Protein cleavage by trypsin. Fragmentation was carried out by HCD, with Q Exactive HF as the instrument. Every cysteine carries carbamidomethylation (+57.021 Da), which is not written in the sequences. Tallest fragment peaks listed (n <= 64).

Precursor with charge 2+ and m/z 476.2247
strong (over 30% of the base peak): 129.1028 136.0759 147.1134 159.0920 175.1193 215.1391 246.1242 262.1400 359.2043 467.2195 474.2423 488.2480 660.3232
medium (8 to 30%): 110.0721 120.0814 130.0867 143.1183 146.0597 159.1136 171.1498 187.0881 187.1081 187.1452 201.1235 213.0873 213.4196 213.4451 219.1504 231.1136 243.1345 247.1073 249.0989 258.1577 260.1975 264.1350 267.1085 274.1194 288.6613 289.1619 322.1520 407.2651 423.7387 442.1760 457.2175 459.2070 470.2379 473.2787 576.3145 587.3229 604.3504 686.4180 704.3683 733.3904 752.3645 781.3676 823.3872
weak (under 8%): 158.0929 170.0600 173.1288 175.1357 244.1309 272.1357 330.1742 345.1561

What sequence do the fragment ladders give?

With m/z 476.2247 and charge 2+, the precursor has a neutral mass of 950.435 Da.

For the y series, read from the C-terminus and start from water plus a proton (19.018):
y1 175.1193: +156.1015 = R
y2 289.1619: +114.0426 = N
y4 474.2423: +185.0804 = perhaps A + N, or G + Q (order unknown)
y5 660.3232: +186.0809 = W
y6 823.3872: +163.0640 = Y
Final y -> MH+: 128.05 = Q

Reading, N- to C-terminus: QYW<gap 185.0804>NR (unresolved stretches are given as masses).

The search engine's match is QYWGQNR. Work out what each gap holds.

GQ weighs 185.080, for the gap of 185.0804.
Its calculated mass is 950.436 Da, and the precursor gives 950.435.

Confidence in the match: 99%
Assignments: y1 at 175.1193 | y5 at 660.3232 | y4 at 474.2423 | W immonium at 159.0920 | p-H2O 2+ at 467.2195 | Y immonium at 136.0759 | a2 at 264.1350 | y5-NH3 2+ at 322.1520 | b2-H2O at 274.1194 | y2 at 289.1619 | y4-NH3 at 457.2175 | y6 at 823.3872 | y1-NH3 at 158.0929 | y2-NH3 at 272.1357